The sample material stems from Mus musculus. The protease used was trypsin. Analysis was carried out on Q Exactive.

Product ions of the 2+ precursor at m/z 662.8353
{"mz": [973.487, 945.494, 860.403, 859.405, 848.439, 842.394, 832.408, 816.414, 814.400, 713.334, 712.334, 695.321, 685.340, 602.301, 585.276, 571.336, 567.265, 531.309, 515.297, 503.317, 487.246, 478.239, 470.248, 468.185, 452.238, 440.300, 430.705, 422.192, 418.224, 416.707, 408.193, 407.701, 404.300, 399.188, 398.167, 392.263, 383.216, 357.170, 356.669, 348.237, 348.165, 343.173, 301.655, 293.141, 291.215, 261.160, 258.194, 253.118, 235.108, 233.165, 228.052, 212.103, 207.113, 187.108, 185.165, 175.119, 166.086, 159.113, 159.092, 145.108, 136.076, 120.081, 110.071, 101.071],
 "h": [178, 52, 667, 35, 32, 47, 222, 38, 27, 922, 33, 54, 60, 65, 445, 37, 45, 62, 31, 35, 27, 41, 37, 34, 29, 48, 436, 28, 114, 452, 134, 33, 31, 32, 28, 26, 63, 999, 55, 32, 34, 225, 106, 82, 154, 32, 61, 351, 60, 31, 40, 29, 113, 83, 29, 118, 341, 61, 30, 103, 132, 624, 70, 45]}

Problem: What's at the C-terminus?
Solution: It is phenylalanine (F).

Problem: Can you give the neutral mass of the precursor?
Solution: That works out to 1323.656 Da: (m/z − 1.00728) × 2.

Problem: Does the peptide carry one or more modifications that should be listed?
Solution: Yes (an iTRAQ 4-plex tag on the N-terminus).

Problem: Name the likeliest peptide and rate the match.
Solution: [iTRAQ4plex]-THSDQFLVSF
P(correct): 0.99

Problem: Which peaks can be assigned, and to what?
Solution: 357.170 [b5++], 713.334 [b5], 860.403 [b6], 120.081 [imm F], 585.276 [b4], 430.705 [b6++], 253.118 [y2], 166.086 [y1], 832.408 [a6], 973.487 [b7], 145.108 [cleaved tag], 187.108 [int. VS], 110.071 [imm H], 383.216 [b2], 159.113 [int. VS-CO], 685.340 [a5], 235.108 [y2-H2O], 695.321 [b5-H2O], 945.494 [a7], 842.394 [b6-H2O], 567.265 [b4-H2O], 101.071 [imm Q], 478.239 [b7-H2O++], 470.248 [b3], 468.185 [int. HSDQ], 348.165 [b5-H2O++], 261.160 [int. FL], 233.165 [int. FL-CO], 452.238 [b3-H2O], 422.192 [b6-NH3++], 487.246 [b7++]